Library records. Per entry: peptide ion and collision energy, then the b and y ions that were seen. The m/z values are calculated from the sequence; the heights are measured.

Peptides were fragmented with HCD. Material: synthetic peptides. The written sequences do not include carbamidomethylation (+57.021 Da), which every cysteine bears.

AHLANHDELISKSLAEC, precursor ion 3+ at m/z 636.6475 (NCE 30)
179.048,86 [y1]
209.103,100 [b2]
308.091,12 [y2]
322.187,27 [b3]
322.667,10 [b6++]
379.128,9 [y3]
380.180,39 [b7++]
393.224,4 [b4]
444.702,73 [b8++]
492.212,3 [y4]
501.244,37 [b9++]
507.267,8 [b5]
557.786,8 [b10++]
579.244,3 [y5]
601.302,5 [b11++]
644.326,6 [b6]
665.349,2 [b12++]
701.338,5 [y12++]
707.339,9 [y6]
708.865,9 [b13++]
758.359,4 [y13++]
759.353,6 [b7]
765.407,7 [b14++]
793.878,5 [y14++]
794.371,44 [y7]
800.926,4 [b15++]
850.420,17 [y15++]
865.447,3 [b16++]
888.396,15 [b8]
907.455,28 [y8]
1001.480,21 [b9]
1020.539,11 [y9]
1114.564,19 [b10]
1149.582,6 [y10]
1201.596,6 [b11]
1264.609,4 [y11]

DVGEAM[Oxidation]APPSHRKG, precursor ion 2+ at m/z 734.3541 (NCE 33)
215.103,9 [b2]
272.124,8 [b3]
389.720,7 [y7++]
472.204,7 [b5]
497.294,7 [y4]
534.274,9 [y10++]
598.796,8 [y11++]
619.239,9 [b6]
627.306,19 [y12++]
676.841,11 [y13++]
681.379,15 [y6]
690.276,8 [b7]
778.432,100 [y7]
849.469,29 [y8]
996.504,8 [y9]

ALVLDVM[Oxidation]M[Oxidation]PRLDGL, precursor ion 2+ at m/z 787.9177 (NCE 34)
132.102,2 [y1]
185.128,100 [b2]
189.123,1 [y2]
284.197,46 [b3]
304.150,2 [y3]
397.281,3 [b4]
409.215,1 [y7++]
417.234,1 [y4]
482.733,2 [y8++]
512.308,5 [b5]
532.267,2 [y9++]
573.336,2 [y5]
611.376,1 [b6]
646.323,1 [y11++]
670.388,28 [y6]
758.412,1 [b7]
817.424,10 [y7]
964.459,10 [y8]
1063.527,7 [y9]
1178.554,12 [y10]
1291.638,7 [y11]
1390.707,2 [y12]

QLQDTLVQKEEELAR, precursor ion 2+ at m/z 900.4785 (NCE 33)
175.119,30 [y1]
242.150,26 [b2]
246.156,10 [y2]
359.240,20 [y3]
370.208,15 [b3]
485.235,5 [b4]
488.283,20 [y4]
586.283,10 [b5]
607.841,3 [y10++]
617.325,28 [y5]
658.364,21 [y11++]
699.367,4 [b6]
715.878,7 [y12++]
746.368,42 [y6]
779.907,22 [y13++]
798.436,3 [b7]
836.449,13 [y14++]
874.463,62 [y7]
1002.521,100 [y8]
1101.590,100 [y9]
1214.674,43 [y10]
1315.722,37 [y11]
1430.749,41 [y12]
1558.807,34 [y13]

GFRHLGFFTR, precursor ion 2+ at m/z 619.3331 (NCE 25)
175.119,68 [y1]
361.198,52 [b3]
439.238,10 [y7++]
481.753,13 [b8++]
498.257,9 [b4]
517.288,7 [y8++]
532.277,10 [b9++]
590.822,100 [y9++]
627.325,34 [y5]
740.409,28 [y6]
815.431,10 [b7]
877.468,75 [y7]
962.500,6 [b8]
1063.547,27 [b9]

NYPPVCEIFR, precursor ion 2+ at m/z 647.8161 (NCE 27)
175.119,1 [y1]
278.114,3 [b2]
322.187,1 [y2]
375.166,3 [b3]
412.210,1 [y6++]
435.271,1 [y3]
460.737,4 [y7++]
509.263,100 [y8++]
564.314,1 [y4]
590.795,1 [y9++]
724.345,1 [y5]
823.413,1 [y6]
920.466,10 [y7]
1017.519,24 [y8]

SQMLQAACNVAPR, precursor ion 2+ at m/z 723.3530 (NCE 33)
175.119,6 [y1]
216.098,100 [b2]
272.172,25 [y2]
343.209,20 [y3]
347.138,43 [b3]
358.679,1 [y6++]
394.198,1 [y7++]
442.277,4 [y4]
460.222,6 [b4]
493.745,1 [y9++]
550.287,1 [y10++]
556.320,6 [y5]
588.281,2 [b5]
659.318,2 [b6]
716.351,16 [y6]
730.355,1 [b7]
787.388,31 [y7]
858.425,50 [y8]
986.484,47 [y9]
1099.568,23 [y10]
1103.497,1 [b10]
1230.608,16 [y11]

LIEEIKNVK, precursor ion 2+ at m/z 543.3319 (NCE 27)
147.113,9 [y1]
227.175,42 [b2]
246.181,2 [y2]
301.205,1 [y5++]
356.218,7 [b3]
360.224,9 [y3]
365.727,1 [y6++]
420.745,1 [b7++]
430.248,39 [y7++]
485.261,9 [b4]
486.790,38 [y8++]
488.319,11 [y4]
598.345,3 [b5]
601.403,13 [y5]
726.440,1 [b6]
730.446,21 [y6]
840.483,3 [b7]
859.488,100 [y7]
939.551,5 [b8]
972.572,6 [y8]